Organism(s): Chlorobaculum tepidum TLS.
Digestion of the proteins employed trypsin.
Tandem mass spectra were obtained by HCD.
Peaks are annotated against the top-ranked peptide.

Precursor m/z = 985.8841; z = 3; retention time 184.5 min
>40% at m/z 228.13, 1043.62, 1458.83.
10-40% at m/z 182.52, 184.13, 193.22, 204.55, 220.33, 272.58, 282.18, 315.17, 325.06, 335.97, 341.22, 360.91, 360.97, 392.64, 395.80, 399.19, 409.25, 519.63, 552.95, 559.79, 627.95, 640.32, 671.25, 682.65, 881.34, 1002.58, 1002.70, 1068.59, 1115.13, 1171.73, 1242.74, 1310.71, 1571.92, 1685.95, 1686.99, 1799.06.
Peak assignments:
mz,ion
228.13,b2
315.17,int SLN
341.22,b3
1043.62,y9
1115.13,y20²⁺
1171.73,y10
1242.74,y11
1458.83,y13
1571.92,y14
1685.95,y15
1799.06,y16
Sequence: INLAESVETISLNISEAKPTIIFTVPR (90%)
Modifications: none; Chemical formula: C133H223N33O42; Precursor mass error: -0.8 ppm; Explained intensity: 47%; Bond coverage: 10 of 26; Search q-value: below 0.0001